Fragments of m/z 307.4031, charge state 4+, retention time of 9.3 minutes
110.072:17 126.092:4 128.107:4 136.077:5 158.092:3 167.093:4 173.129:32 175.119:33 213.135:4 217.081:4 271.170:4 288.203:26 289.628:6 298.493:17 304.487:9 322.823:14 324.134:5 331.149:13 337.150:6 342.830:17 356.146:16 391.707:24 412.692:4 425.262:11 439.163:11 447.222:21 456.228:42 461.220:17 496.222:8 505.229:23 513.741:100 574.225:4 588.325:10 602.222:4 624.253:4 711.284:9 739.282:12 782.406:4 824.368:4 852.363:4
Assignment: SLDEH(cam)YHIR (0.90)
Modifications: carbamidomethylation on H5
Share of listed intensity explained: 70%
Bonds covered: 7 of 8
Source protein: Apolipoprotein B-100 (APOB, P04114)
Residues whose order the peaks leave open: S1-L2
Interpreted peaks: 513.741 y7^2, 456.228 y6^2, 175.119 y1, 173.129 a2, 288.203 y2, 391.707 y5^2, 505.229 y7-NH3^2, 447.222 y6-H2O^2, 342.830 y7^3, 110.072 Imm-H, 425.262 y3, 588.325 y4, 304.487 y6^3, 136.077 Imm-Y, 213.135 y3^2, 624.253 int EH(cam)YH, 602.222 int DEH(cam)Y, 782.406 y5, 158.092 y1-NH3

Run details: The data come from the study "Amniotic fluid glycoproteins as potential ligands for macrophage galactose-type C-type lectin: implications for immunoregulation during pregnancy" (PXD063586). The sample was prepared from Homo sapiens. Peptides were generated by digestion with trypsin. Instrument | Orbitrap Exploris 480.